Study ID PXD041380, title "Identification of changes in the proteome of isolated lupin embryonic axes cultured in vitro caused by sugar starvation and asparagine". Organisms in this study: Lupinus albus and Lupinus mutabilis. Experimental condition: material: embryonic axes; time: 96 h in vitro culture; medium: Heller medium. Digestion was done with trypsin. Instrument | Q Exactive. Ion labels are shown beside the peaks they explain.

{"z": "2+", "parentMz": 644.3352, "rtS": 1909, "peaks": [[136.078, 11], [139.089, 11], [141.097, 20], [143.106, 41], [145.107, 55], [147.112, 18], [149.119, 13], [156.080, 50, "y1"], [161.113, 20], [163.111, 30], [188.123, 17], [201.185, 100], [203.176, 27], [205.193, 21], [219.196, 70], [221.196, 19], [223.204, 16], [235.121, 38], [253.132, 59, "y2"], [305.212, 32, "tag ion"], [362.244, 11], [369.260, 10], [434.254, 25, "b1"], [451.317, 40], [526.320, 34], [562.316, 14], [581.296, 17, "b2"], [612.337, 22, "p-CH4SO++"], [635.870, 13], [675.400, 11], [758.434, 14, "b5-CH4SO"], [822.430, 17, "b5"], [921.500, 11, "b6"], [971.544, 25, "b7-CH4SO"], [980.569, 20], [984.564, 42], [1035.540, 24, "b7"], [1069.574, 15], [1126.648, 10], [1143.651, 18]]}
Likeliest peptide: (itraq8)-EM(ox)IAGVNPH
Probability: 99%
Modifications: an iTRAQ 8-plex tag on the N-terminus and oxidation on M2
Elemental formula: C48[13C]7H90N15[15N]O17S
Precursor mass error: -2.9 ppm
Matched intensity: 28%
Cleavages seen: 6 of 8
Precursor neutral mass: 1286.656 Da
Peptide ends: one end was not made by the enzyme